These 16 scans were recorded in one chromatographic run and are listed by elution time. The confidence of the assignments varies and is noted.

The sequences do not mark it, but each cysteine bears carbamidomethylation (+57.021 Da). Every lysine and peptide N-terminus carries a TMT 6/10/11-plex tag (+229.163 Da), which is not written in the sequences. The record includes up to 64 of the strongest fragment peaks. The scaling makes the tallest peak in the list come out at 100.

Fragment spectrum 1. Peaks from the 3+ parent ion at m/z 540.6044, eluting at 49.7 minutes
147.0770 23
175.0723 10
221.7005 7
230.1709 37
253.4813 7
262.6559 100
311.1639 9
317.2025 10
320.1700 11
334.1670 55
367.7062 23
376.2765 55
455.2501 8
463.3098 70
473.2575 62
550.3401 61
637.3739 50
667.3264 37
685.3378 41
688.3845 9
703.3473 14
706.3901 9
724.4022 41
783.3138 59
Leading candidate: SSS(+79.97)PDLSSSSK - medium / SS(+79.97)SPDLSSSSK - very low
Observed mass: 1618.791 Da
Peak identities for the first candidate:
- y2, 463.3098
- b3-H3PO4, 473.2575
- y3, 550.3401
- b5, 783.3138
- y1, 376.2765
- y4, 637.3739
- b5-H3PO4, 685.3378
- y5, 724.4022
- intact tag, 230.1709
- int(SS-CO), 147.0770
- int(SS), 175.0723
- b1, 317.2025
- y5-H2O, 706.3901

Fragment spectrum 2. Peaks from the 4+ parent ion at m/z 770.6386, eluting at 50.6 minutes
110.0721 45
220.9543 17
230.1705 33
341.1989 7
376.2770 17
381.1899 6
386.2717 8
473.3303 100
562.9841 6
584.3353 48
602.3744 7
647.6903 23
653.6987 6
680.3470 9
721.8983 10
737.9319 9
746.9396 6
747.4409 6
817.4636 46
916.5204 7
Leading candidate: RES(+79.97)PPAGQKTPDS(+79.97)GHVSQEPK - low / RES(+79.97)PPAGQKT(+79.97)PDSGHVSQEPK - very low
Observed mass: 3078.525 Da
Peak identities for the first candidate:
- y2, 473.3303
- b3-H3PO4, 584.3353
- y5, 817.4636
- imm. H, 110.0721
- intact tag, 230.1705
- y1, 376.2770
- b1, 386.2717
- y3, 602.3744
- b4-H3PO4++, 341.1989
- b10-H3PO4++ isotope, 747.4409
- b10-H3PO4++, 746.9396
- int(GHVS), 381.1899

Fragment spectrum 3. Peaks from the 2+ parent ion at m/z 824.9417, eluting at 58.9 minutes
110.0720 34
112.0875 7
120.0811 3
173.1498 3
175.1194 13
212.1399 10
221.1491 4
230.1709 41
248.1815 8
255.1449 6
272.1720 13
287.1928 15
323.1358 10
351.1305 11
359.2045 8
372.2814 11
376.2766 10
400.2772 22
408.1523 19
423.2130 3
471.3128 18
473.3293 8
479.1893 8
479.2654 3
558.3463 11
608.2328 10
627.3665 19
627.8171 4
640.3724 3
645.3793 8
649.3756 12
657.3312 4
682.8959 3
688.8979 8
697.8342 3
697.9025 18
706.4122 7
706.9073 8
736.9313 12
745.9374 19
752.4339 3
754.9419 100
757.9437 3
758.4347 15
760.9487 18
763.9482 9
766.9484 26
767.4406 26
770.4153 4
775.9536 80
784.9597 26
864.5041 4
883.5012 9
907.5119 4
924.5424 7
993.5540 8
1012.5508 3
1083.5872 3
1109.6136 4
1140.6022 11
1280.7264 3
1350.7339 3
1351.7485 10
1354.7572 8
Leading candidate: GLASS(+79.97)PTGGALRPR - fairly high / GLASSPT(+79.97)GGALRPR - very low
Backbone bonds with an ion: 7 of 13 | Observed mass: 1647.869 Da
Peak identities for the first candidate:
- parent-H3PO4++, 775.9536
- intact tag, 230.1709
- b2, 400.2772
- b5-H3PO4, 627.3665
- b3, 471.3128
- b1, 287.1928
- y2, 272.1720
- y1, 175.1194
- a2, 372.2814
- b4, 558.3463
- b13-H3PO4++, 688.8979
- y10-H3PO4, 993.5540
- imm. R-NH3, 112.0875
- y9, 924.5424
- y2-NH3, 255.1449
- y9-NH3, 907.5119
- b12-H3PO4++, 640.3724

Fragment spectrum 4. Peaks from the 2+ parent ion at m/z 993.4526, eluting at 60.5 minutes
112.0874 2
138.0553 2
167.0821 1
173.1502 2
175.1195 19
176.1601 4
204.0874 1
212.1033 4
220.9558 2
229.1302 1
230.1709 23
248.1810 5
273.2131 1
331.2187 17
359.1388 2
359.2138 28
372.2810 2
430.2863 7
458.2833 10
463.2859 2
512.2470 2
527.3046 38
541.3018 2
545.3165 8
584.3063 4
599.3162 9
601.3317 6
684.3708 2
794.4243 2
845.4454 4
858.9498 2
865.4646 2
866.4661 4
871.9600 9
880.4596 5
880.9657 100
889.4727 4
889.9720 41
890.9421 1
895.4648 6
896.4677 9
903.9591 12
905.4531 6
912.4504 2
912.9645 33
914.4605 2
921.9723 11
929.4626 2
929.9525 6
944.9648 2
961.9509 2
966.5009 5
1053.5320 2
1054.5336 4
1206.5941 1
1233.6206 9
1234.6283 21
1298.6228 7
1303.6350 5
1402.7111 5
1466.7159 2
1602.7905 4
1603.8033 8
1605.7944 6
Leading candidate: EVSPM(+15.99)S(+79.97)APNM(+15.99)PSIER - medium / EVS(+79.97)PM(+15.99)SAPNM(+15.99)PSIER - very low
Observed mass: 1984.891 Da
Peak identities for the first candidate:
- b3-H2O, 527.3046
- b1, 359.2138
- intact tag, 230.1709
- y1, 175.1195
- a1, 331.2187
- b2, 458.2833
- b3, 545.3165
- a2, 430.2863
- y8-CH4SO, 895.4648
- y5, 601.3317
- y9-CH4SO, 966.5009
- y5-NH3, 584.3063
- b7-H3PO4, 929.4626
- y6-CH4SO, 684.3708
- imm. R-NH3, 112.0874
- int(PNM(+15.99)), 359.1388

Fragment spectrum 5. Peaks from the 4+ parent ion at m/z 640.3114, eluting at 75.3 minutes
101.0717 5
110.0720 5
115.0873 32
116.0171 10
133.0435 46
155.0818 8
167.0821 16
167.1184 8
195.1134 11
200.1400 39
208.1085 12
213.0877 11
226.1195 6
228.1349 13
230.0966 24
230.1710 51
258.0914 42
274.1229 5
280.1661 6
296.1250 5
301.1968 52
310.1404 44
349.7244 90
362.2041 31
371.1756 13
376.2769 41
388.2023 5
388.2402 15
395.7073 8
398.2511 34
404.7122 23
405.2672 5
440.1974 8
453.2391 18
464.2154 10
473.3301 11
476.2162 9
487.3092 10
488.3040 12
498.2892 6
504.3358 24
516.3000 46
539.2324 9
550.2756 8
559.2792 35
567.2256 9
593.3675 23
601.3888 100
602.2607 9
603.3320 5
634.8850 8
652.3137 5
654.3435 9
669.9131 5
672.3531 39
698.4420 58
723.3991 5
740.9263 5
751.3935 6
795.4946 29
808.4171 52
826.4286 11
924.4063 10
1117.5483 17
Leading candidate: ASQSS(+79.97)PGPPDPCLCPPPQK - high
Backbone bonds with an ion: 9 of 18 | Observed mass: 2557.216 Da
Peak identities:
- y3, 601.3888
- y4++, 349.7244
- y4, 698.4420
- y3++, 301.1968
- intact tag, 230.1710
- b3, 516.3000
- imm. C(cam), 133.0435
- int(PPD), 310.1404
- int(PC), 258.0914
- y1, 376.2769
- b5-H3PO4, 672.3531
- y5++, 398.2511
- y5, 795.4946
- int(PC-CO), 230.0966
- y2, 504.3358
- b2, 388.2402
- int(PCL), 371.1756
- a3, 488.3040
- int(PD), 213.0877
- b7-H3PO4, 826.4286
- int(PP), 195.1134
- b7, 924.4063
- y2-NH3, 487.3092
- int(PGPPD), 464.2154
- int(PPDPC), 567.2256
- int(PP-CO), 167.1184
- int(PG), 155.0818
- b3-H2O, 498.2892
- int(PQ), 226.1195
- b4, 603.3320
- imm. Q, 101.0717
- int(CL), 274.1229

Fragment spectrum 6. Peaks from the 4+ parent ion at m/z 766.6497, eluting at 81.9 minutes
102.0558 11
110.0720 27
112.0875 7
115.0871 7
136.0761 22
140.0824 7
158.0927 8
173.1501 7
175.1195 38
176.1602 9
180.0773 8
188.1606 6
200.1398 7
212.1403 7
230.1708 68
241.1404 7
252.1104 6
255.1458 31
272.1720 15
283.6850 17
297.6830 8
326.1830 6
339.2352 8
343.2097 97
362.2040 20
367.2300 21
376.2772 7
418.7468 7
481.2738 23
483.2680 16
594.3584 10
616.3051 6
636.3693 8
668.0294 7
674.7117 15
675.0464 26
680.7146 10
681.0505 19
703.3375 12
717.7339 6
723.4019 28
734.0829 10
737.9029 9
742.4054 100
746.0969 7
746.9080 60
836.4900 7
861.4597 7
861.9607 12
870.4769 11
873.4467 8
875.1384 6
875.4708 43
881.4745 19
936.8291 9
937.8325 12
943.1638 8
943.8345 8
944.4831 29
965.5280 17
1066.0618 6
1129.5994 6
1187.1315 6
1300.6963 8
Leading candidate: HNIEIEYVPRKS(+79.97)DAGISSADAPR - medium / HNIEIEY(+79.97)VPRKSDAGISSADAPR - very low
Observed mass: 3062.570 Da
Peak identities for the first candidate:
- y3, 343.2097
- intact tag, 230.1708
- y1, 175.1195
- y2-NH3, 255.1458
- y10, 944.4831
- b4, 723.4019
- imm. H, 110.0720
- b2, 481.2738
- imm. Y, 136.0761
- b1, 367.2300
- b4++, 362.2040
- b6, 965.5280
- b6++, 483.2680
- y2, 272.1720
- y7, 703.3375
- imm. E, 102.0558
- b3, 594.3584
- y9, 873.4467
- b3++, 297.6830
- y1-NH3, 158.0927
- a1, 339.2352
- imm. R-NH3, 112.0875
- b5, 836.4900
- b2++, 241.1404
- b5++, 418.7468
- y3-NH3, 326.1830
- y6, 616.3051

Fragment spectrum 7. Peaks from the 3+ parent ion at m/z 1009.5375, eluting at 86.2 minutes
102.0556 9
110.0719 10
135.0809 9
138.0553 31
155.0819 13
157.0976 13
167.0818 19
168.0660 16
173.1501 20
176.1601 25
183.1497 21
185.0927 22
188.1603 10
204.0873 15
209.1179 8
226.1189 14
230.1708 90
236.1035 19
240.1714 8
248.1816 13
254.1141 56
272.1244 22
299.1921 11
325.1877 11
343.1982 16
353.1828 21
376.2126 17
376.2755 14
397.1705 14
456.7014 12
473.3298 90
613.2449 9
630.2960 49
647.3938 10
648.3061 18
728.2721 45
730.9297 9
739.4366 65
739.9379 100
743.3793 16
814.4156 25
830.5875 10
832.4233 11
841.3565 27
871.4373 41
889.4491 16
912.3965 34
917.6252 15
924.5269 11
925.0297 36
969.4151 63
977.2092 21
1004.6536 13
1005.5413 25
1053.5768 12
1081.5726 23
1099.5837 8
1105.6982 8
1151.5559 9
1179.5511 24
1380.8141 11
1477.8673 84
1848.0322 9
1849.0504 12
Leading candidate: S(+79.97)SEDLAGPLPSSVPSSTTSSKPK - fairly high / SS(+79.97)EDLAGPLPSSVPSSTTSSKPK - very low
Backbone bonds with an ion: 16 of 22 | Observed mass: 3025.591 Da
Peak identities for the first candidate:
- y10++ isotope, 739.9379
- intact tag, 230.1708
- y2, 473.3298
- y10, 1477.8673
- y10++, 739.4366
- b7, 969.4151
- int(PSS-H2O), 254.1141
- b4-H3PO4, 630.2960
- b4, 728.2721
- b7-H3PO4, 871.4373
- b6, 912.3965
- b5, 841.3565
- b6-H3PO4, 814.4156
- b9, 1179.5511
- b9-H3PO4, 1081.5726
- int(PSS), 272.1244
- int(PS), 185.0927
- int(PS-H2O), 167.0818
- b5-H3PO4, 743.3793
- y4, 917.6252
- y1, 376.2755
- int(AGP), 226.1189
- b1, 397.1705
- int(GP), 155.0819
- int(PS-CO), 157.0976
- y5, 1004.6536
- y14++, 924.5269
- y9, 1380.8141
- y8++, 647.3938
- y3, 830.5875
- y10-NH3++, 730.9297
- b3, 613.2449
- imm. E, 102.0556
- a9, 1151.5559
- y6, 1105.6982

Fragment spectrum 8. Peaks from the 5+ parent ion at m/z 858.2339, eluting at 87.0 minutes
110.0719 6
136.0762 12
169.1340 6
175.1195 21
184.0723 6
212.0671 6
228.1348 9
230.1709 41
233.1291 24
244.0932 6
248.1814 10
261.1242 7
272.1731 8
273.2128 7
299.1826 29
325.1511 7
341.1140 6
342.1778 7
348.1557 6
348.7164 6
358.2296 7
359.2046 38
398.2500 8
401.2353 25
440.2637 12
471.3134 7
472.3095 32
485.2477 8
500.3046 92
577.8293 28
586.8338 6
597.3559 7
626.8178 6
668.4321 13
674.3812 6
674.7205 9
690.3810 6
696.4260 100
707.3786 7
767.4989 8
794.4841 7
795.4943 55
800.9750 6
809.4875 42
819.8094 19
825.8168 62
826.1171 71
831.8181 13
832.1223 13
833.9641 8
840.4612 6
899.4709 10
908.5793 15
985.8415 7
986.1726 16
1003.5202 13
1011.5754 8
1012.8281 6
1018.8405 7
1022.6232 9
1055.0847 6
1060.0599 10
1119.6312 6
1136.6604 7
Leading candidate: GNVPVVLNNPYSENEQSPASGKQS(+79.97)PTKNGS(+79.97)PSR - low / GNVPVVLNNPYSENEQSPAS(+79.97)GKQSPTKNGS(+79.97)PSR - very low / GNVPVVLNNPYSENEQS(+79.97)PASGKQSPTKNGS(+79.97)PSR - very low
Observed mass: 4286.133 Da
Peak identities for the first candidate:
- b5, 696.4260
- b3, 500.3046
- b6, 795.4943
- intact tag, 230.1709
- y3, 359.2046
- a3, 472.3095
- y9-H3PO4++, 577.8293
- b2, 401.2353
- int(PY-CO), 233.1291
- y1, 175.1195
- b7, 908.5793
- a5, 668.4321
- imm. Y, 136.0762
- y16-H3PO4++, 1060.0599
- b8, 1022.6232
- int(LN), 228.1348
- a6, 767.4989
- y5-H3PO4, 485.2477
- int(PY), 261.1242
- b4, 597.3559
- y3-NH3, 342.1778
- b9, 1136.6604
- int(PYS), 348.1557
- y9++, 626.8178
- int(EN), 244.0932
- b9-NH3, 1119.6312

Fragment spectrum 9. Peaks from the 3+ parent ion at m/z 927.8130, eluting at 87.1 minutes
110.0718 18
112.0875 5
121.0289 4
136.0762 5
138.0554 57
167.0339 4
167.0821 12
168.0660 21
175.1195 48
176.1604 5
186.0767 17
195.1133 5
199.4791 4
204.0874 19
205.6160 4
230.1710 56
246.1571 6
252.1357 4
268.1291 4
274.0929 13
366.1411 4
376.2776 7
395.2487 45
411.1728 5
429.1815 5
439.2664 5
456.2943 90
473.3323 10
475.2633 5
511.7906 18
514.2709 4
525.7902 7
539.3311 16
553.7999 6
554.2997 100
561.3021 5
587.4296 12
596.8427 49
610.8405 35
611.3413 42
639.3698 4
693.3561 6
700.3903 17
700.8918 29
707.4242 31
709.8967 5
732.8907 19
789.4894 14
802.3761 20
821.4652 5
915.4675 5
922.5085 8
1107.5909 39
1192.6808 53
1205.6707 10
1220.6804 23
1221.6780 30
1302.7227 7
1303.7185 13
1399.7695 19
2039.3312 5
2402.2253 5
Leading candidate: KSDCTGLPPSM(+15.99)LTNPAT(+79.97)PLAR - high
Backbone bonds with an ion: 9 of 20 | Observed mass: 2780.417 Da
Peak identities:
- b6++, 554.2997
- y4, 456.2943
- intact tag, 230.1710
- a7, 1192.6808
- y1, 175.1195
- b3++, 395.2487
- b7++ isotope, 611.3413
- b6, 1107.5909
- b7++, 610.8405
- y7-H3PO4, 707.4242
- b7 isotope, 1221.6780
- b7, 1220.6804
- y5-H3PO4, 539.3311
- b3, 789.4894
- b1, 587.4296
- y9-H3PO4, 922.5085
- b5++, 525.7902
- y2, 246.1571
- y8-H3PO4, 821.4652
- b4++, 475.2633
- int(PP), 195.1133
- int(PPSM(+15.99)), 429.1815
- imm. R-NH3, 112.0875
- y4-NH3, 439.2664

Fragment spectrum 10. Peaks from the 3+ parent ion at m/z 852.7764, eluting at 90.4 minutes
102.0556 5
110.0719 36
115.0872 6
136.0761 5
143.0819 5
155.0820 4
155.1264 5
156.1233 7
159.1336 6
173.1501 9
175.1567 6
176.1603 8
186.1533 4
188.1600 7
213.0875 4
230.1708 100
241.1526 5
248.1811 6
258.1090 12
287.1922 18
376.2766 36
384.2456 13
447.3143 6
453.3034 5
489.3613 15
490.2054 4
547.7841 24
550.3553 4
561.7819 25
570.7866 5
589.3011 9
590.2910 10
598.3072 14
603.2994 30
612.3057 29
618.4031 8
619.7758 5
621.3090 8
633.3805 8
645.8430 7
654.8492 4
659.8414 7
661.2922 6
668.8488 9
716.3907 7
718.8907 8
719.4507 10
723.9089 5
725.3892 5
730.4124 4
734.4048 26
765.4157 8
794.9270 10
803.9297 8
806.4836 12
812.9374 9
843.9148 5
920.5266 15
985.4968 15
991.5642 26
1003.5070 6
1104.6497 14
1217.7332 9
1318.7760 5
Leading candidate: GPPPSS(+79.97)PGDHTLLANSTELK - medium / GPPPS(+79.97)SPGDHTLLANSTELK - very low
Observed mass: 2555.307 Da
Peak identities for the first candidate:
- intact tag, 230.1708
- y1, 376.2766
- imm. H, 110.0719
- b6-H3PO4, 734.4048
- y7, 991.5642
- b1, 287.1922
- y2, 489.3613
- y6, 920.5266
- b18-H3PO4++, 985.4968
- y8, 1104.6497
- b2, 384.2456
- y5, 806.4836
- y4, 719.4507
- y9, 1217.7332
- b11-H3PO4++, 621.3090
- y3, 618.4031
- b9-H3PO4, 1003.5070
- b11-H2O++, 661.2922
- y10, 1318.7760
- a3, 453.3034
- b10++, 619.7758
- b10-H3PO4++, 570.7866
- imm. E, 102.0556

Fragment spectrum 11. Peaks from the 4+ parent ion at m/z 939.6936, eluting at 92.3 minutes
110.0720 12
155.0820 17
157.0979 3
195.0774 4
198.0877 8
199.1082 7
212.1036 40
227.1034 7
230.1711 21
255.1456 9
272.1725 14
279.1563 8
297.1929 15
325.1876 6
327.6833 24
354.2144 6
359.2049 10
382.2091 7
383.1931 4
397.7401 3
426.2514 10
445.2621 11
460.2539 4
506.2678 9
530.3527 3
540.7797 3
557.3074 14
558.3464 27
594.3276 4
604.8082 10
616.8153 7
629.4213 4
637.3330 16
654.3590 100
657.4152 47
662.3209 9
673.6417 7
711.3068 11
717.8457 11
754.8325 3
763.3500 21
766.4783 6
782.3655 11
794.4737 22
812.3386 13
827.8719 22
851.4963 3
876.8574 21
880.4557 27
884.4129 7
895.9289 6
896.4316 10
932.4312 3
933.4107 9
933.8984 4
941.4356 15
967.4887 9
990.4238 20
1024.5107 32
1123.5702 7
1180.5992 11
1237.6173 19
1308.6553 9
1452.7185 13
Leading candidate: SQLVHGCS(+79.97)QDSDELNPGGLGSAGGVGSPEPPTSPR - high
Backbone bonds with an ion: 25 of 34 | Observed mass: 3754.745 Da
Peak identities:
- y6, 654.3590
- b4, 657.4152
- int(NP), 212.1036
- y10, 1024.5107
- b3, 558.3464
- y8, 880.4557
- y6++, 327.6833
- b13-H3PO4++, 827.8719
- b5, 794.4737
- intact tag, 230.1711
- b12-H3PO4++, 763.3500
- b13++, 876.8574
- b15++, 990.4238
- y13, 1237.6173
- int(PG), 155.0820
- y6-NH3, 637.3330
- b15-H3PO4++, 941.4356
- y5, 557.3074
- y2, 272.1725
- b12++, 812.3386
- y16, 1452.7185
- imm. H, 110.0720
- y12, 1180.5992
- b2, 445.2621
- b10++, 711.3068
- b9-H3PO4++, 604.8082
- b6++, 426.2514
- y3, 359.2049
- y14, 1308.6553
- b10-H3PO4++, 662.3209
- b7++, 506.2678
- b14++, 933.4107
- y9, 967.4887
- y2-NH3, 255.1456
- y5++, 279.1563
- b14-H3PO4++, 884.4129
- int(PE), 227.1034
- y11, 1123.5702
- int(PT), 199.1082
- int(LNPG), 382.2091
- int(LNP), 325.1876
- a5, 766.4783
- int(PPTS), 383.1931
- y4, 460.2539
- a4, 629.4213
- b11++, 754.8325
- a3, 530.3527
- b8-H3PO4++, 540.7797
- b5++, 397.7401
- int(GV), 157.0979
- b6, 851.4963

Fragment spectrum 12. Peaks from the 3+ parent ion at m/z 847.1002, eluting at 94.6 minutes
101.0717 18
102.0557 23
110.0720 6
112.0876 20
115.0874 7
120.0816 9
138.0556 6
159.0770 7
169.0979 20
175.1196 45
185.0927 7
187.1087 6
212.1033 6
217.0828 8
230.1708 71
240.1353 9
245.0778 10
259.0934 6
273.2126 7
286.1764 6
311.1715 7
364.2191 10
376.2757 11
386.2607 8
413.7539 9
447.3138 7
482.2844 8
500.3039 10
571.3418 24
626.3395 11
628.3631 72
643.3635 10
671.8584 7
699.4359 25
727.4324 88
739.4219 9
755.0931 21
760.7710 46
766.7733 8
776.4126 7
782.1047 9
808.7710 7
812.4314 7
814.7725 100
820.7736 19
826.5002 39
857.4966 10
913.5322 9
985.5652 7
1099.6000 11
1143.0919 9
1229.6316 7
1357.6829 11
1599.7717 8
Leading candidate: GVGGAGVVSADEEVQTLSGS(+79.97)VRR - low / GVGGAGVVSADEEVQTLS(+79.97)GSVRR - low / GVGGAGVVSADEEVQT(+79.97)LSGSVRR - very low
Observed mass: 2538.279 Da
Peak identities for the first candidate:
- b7, 727.4324
- b6, 628.3631
- intact tag, 230.1708
- y1, 175.1196
- b8, 826.5002
- a7, 699.4359
- b5, 571.3418
- imm. E, 102.0557
- imm. R-NH3, 112.0876
- imm. Q, 101.0717
- b11, 1099.6000
- b13, 1357.6829
- b4, 500.3039
- y8-H3PO4, 857.4966
- y6-H3PO4, 643.3635
- b9, 913.5322
- b2, 386.2607
- y12-H3PO4++, 671.8584
- y9-H3PO4, 985.5652
- int(VVS), 286.1764

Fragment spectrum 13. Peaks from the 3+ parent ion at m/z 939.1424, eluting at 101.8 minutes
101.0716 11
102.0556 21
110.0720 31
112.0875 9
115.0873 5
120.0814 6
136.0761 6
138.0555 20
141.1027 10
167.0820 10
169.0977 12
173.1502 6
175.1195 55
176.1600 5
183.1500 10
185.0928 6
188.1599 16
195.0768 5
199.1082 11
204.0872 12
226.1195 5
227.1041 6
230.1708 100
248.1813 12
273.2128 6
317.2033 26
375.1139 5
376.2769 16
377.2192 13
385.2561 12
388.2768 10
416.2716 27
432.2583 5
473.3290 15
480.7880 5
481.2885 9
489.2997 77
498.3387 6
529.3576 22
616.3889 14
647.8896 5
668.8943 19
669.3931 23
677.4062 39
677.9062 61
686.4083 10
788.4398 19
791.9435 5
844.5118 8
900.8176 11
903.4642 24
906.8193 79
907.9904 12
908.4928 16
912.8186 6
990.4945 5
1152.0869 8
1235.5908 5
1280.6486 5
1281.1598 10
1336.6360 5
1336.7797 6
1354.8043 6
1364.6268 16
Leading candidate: SVLSGDDSTGSEPPLS(+79.97)PPERLPIR - fairly high
Backbone bonds with an ion: 12 of 23 | Observed mass: 2814.405 Da
Peak identities:
- intact tag, 230.1708
- y8++, 489.2997
- y12-H3PO4++ isotope, 677.9062
- y1, 175.1195
- y12-H3PO4++, 677.4062
- b2, 416.2716
- b1, 317.2033
- b7, 903.4642
- b3, 529.3576
- imm. E, 102.0556
- b6, 788.4398
- y17-H3PO4++ isotope, 908.4928
- b4, 616.3889
- y3, 385.2561
- y17-H3PO4++, 907.9904
- a2, 388.2768
- imm. R-NH3, 112.0875
- y4, 498.3387
- y8-NH3++, 480.7880
- b8, 990.4945
- b11, 1235.5908
- int(SGDD), 375.1139
- y7-NH3++, 432.2583

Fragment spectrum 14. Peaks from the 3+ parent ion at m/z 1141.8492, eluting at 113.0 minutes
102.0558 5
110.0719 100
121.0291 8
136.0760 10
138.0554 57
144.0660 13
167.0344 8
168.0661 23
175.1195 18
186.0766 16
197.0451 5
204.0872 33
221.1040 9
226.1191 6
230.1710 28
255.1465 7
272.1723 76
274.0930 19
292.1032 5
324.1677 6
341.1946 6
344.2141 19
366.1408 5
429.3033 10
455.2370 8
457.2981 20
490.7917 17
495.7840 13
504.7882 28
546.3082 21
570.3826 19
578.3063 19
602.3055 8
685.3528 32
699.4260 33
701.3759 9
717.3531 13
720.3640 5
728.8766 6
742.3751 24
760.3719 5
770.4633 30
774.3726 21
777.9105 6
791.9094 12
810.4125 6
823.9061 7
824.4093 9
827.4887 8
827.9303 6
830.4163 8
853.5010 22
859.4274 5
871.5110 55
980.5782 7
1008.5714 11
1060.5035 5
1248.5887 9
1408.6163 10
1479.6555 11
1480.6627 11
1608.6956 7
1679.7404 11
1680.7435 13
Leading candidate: NIIEATHM(+15.99)YDNVAEACSTTEEVFNS(+79.97)PR - high
Backbone bonds with an ion: 14 of 26 | Observed mass: 3422.526 Da
Peak identities:
- imm. H, 110.0719
- y2, 272.1723
- b6, 871.5110
- b4, 699.4260
- b5, 770.4633
- intact tag, 230.1710
- b7++, 504.7882
- b6-H2O, 853.5010
- b11++, 774.3726
- b2, 457.2981
- b3, 570.3826
- b1, 344.2141
- b8++, 578.3063
- y1, 175.1195
- b10++, 717.3531
- y15-H3PO4 isotope, 1680.7435
- b7-H2O++, 495.7840
- b7, 1008.5714
- y13-H3PO4 isotope, 1480.6627
- y15-H3PO4, 1679.7404
- y13-H3PO4, 1479.6555
- imm. Y, 136.0760
- a2, 429.3033
- y12-H3PO4, 1408.6163
- b12++ isotope, 824.4093
- y6-H3PO4, 701.3759
- y7-H3PO4, 830.4163
- y5-H3PO4, 602.3055
- y4-H3PO4, 455.2370
- b12++, 823.9061
- y14-H3PO4, 1608.6956
- y2-NH3, 255.1465
- a7, 980.5782
- y3-H3PO4, 341.1946
- b13++, 859.4274
- imm. E, 102.0558
- y9-H3PO4, 1060.5035

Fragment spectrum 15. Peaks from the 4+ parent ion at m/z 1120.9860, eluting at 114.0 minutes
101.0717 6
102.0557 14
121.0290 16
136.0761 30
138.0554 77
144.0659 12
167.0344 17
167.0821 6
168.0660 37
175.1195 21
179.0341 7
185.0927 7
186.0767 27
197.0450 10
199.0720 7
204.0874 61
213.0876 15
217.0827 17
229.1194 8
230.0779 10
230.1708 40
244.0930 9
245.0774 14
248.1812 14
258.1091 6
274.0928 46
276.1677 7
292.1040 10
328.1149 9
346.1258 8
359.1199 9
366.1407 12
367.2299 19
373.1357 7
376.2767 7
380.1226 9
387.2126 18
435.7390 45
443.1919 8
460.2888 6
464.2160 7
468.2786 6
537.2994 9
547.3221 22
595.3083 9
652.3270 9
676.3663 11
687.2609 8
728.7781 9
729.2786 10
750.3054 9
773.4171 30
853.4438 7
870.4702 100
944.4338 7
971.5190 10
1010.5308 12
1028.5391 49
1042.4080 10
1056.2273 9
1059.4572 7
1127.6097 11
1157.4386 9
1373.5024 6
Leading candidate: HTS(+79.97)DYEDTDTEGGAYTDQELDETLNDEVGTPPESAITR - fairly high
Backbone bonds with an ion: 16 of 37 | Observed mass: 4479.915 Da
Peak identities:
- y8, 870.4702
- y10, 1028.5391
- y8++, 435.7390
- intact tag, 230.1708
- y7, 773.4171
- imm. Y, 136.0761
- y5, 547.3221
- y1, 175.1195
- b1, 367.2299
- y7++, 387.2126
- int(DT), 217.0827
- imm. E, 102.0557
- int(ED), 245.0774
- y10-H2O, 1010.5308
- y11, 1127.6097
- y6, 676.3663
- y9, 971.5190
- b10-H2O++ isotope, 729.2786
- b6, 1042.4080
- int(ND), 230.0779
- int(EDT-H2O), 328.1149
- b4-H3PO4, 652.3270
- b4, 750.3054
- b7, 1157.4386
- b10-H2O++, 728.7781
- b3-H3PO4, 537.2994
- int(NDE), 359.1199
- int(DQ), 244.0930
- int(PPESAI), 595.3083
- int(EDT), 346.1258
- b9++, 687.2609
- int(LD), 229.1194
- int(DT-H2O), 199.0720
- y8-NH3, 853.4438
- b7-H3PO4, 1059.4572
- b6-H3PO4, 944.4338
- y2, 276.1677
- int(DQE), 373.1357
- b2, 468.2786
- b9, 1373.5024
- y4, 460.2888
- int(QE), 258.1091
- imm. Q, 101.0717

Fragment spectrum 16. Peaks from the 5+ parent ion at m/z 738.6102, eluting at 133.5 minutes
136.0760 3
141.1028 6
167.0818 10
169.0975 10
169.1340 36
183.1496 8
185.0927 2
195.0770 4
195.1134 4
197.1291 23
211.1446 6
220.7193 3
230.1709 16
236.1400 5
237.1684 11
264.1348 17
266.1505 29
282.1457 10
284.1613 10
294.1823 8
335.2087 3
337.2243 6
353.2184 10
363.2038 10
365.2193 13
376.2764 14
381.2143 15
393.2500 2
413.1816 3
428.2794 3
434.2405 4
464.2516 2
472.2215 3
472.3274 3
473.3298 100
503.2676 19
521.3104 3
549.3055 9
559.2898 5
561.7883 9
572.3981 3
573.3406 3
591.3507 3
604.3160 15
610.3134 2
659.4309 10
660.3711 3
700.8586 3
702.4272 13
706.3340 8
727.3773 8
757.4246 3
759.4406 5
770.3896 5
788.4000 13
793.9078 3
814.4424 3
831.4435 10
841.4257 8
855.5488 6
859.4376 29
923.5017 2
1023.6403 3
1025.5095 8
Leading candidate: SADTPSAPS(+79.97)PPPTPAPVPVPLPPSVPAPVSVPK - fairly high
Backbone bonds with an ion: 11 of 32 | Observed mass: 3688.015 Da
Peak identities:
- y2, 473.3298
- int(PV-CO), 169.1340
- b7, 859.4376
- int(PAP), 266.1505
- int(PV), 197.1291
- b3, 503.2676
- int(PPS-H2O), 264.1348
- intact tag, 230.1709
- b4, 604.3160
- int(PPSV), 381.2143
- y1, 376.2764
- int(PAPV), 365.2193
- y12++, 702.4272
- b6, 788.4000
- y2++, 237.1684
- int(AP), 169.0975
- int(PPS), 282.1457
- int(PS-H2O), 167.0818
- int(PSV), 284.1613
- a7, 831.4435
- y4, 659.4309
- int(PPSVPA), 549.3055
- b9-H3PO4, 1025.5095
- int(PL-CO), 183.1496
- int(PVP), 294.1823
- b7-H2O, 841.4257
- y6, 855.5488
- int(AP-CO), 141.1028
- int(PL), 211.1446
- b6-H2O, 770.3896
- int(PP), 195.1134
- int(PLPPSV), 591.3507
- y6++, 428.2794
- y8, 1023.6403
- y3, 572.3981
- int(PVPV), 393.2500
- int(PS), 185.0927
- int(PPTPA), 464.2516

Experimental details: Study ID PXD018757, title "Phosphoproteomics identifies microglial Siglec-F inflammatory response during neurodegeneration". Species of origin: Mus musculus. Experimental condition: method: TMT labelled, phosphopeptide enrichment, LC-MS/MS. Digestion enzyme: trypsin. Which fragmentation method? HCD.